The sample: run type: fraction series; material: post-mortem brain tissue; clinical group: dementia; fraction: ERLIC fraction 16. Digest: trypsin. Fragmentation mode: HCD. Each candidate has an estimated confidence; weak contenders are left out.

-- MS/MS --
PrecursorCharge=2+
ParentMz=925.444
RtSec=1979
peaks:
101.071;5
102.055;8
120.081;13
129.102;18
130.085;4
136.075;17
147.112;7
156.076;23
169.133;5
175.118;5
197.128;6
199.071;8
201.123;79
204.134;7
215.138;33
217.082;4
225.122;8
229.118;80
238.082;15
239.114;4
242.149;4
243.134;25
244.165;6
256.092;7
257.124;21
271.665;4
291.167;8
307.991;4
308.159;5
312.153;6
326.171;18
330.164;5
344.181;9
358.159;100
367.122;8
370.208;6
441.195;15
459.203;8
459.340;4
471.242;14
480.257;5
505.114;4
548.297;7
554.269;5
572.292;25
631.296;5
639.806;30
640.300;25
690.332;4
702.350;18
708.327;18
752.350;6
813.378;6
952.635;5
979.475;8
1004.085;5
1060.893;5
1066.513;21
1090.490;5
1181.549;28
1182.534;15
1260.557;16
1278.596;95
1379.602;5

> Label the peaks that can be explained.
{"102.055": "imm(E)", "129.102": "y1-H2O", "130.085": "y1-NH3", "147.112": "y1", "197.128": "internal LT-H2O", "201.123": "a2", "204.134": "y2", "215.138": "internal LT", "225.122": "internal LE-H2O", "229.118": "b2", "243.134": "internal LE", "291.167": "y3", "326.171": "internal ELT-H2O", "330.164": "a3", "344.181": "internal ELT", "358.159": "b3", "471.242": "b4", "548.297": "y6", "572.292": "b5", "631.296": "y13-NH3++", "639.806": "y13++", "690.332": "y14++", "708.327": "y7", "979.475": "y10", "1066.513": "y11", "1181.549": "y12", "1278.596": "y13"}

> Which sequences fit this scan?
1. DLELTPN[Deamidated]SGTLC[Carbamidomethyl]GSLSGK | secure

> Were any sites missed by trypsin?
Zero missed sites.